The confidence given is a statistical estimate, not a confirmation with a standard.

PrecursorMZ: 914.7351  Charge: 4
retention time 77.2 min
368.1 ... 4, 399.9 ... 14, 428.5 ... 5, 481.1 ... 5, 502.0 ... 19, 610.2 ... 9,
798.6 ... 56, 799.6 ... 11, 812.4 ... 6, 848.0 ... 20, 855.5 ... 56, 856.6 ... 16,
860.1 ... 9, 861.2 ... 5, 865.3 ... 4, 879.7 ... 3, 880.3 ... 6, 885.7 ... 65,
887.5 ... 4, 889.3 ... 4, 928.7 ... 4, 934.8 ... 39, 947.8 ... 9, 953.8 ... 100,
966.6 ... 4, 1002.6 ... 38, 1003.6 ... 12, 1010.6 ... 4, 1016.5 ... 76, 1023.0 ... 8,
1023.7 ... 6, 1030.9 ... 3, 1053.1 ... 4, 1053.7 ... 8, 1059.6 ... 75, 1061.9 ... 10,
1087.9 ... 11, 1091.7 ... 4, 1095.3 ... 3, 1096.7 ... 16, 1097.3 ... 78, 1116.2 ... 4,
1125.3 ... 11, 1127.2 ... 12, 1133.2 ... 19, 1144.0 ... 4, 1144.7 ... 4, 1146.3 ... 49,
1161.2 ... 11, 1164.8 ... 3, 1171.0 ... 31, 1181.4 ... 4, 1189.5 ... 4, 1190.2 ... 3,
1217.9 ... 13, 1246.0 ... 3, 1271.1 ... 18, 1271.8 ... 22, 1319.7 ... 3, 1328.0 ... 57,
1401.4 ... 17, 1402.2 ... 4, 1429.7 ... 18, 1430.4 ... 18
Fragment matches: y7 (798.6), y7++ (399.9), y8 +G (855.5), y8++ (428.5), y9 +F (1002.6), y9++ (502.0), y27+++ (1016.5), y28+++ +E (1059.6), y29+++ +I (1097.3), y30+++ +F (1146.3), b3 +GYF (368.1), b4 +I (481.1), b5 +E (610.2), b22++ (1271.1), b22+++ (848.0), b23++ +I (1328.0), b23+++ (885.7), b24++ +F (1401.4), b24+++ (934.8), b25++ +G (1429.7), b25+++ (953.8), b28+++ +PVQ (1061.9), b31+++ +TIL (1171.0), b20-H2O++ or b30+++ (1133.2), y7 isotope (799.6), y9 isotope (1003.6)
Best match: GYFIEPTVFADVKDEMKIAQEEIFGPVQTILK (confidence 0.90)
Error: +5.9 ppm; Precursor neutral mass: 3654.911 Da; Stretches of unproven order: G1-Y2, P6-E22, P26-Q28, T29-L31

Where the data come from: Sample from Magallana gigas. Sample conditions: material: gill mitochondria. The digest was prepared with trypsin. Frag. method: CID. Expect fragment mass errors of up to 0.5 m/z.